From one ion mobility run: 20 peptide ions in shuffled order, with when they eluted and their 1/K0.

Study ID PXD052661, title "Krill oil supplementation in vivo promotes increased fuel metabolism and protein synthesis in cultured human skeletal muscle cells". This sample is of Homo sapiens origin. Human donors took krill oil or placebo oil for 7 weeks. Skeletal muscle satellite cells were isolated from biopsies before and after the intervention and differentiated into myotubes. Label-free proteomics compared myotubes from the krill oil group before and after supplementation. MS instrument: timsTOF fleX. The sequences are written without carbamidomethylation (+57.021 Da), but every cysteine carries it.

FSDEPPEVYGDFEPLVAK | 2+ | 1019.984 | 41.8 min | 1.057
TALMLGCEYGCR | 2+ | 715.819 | 24.6 min | 0.908
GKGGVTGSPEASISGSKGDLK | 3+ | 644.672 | 11.3 min | 0.871
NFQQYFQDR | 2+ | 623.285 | 23.8 min | 0.859
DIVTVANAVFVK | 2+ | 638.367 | 41.7 min | 0.887
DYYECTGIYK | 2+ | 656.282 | 20.6 min | 0.858
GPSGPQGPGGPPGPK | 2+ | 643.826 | 9.8 min | 0.860
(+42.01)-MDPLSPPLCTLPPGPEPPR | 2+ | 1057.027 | 52.3 min | 1.086
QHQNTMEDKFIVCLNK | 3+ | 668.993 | 22.7 min | 0.863
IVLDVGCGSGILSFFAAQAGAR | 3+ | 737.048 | 57.9 min | 0.919
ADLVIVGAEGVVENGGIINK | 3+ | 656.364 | 41.7 min | 0.869
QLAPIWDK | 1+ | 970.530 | 25.4 min | 1.271
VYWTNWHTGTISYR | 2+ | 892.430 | 28.6 min | 1.023
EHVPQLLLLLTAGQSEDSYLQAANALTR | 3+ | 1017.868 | 57.1 min | 0.987
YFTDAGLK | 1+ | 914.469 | 18.2 min | 1.268
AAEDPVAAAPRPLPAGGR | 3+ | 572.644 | 19.2 min | 0.864
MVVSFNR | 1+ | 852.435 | 18.8 min | 1.228
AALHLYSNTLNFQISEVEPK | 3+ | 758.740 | 38.7 min | 0.867
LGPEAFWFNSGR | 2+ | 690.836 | 38.9 min | 0.882
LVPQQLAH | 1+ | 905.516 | 15.9 min | 1.270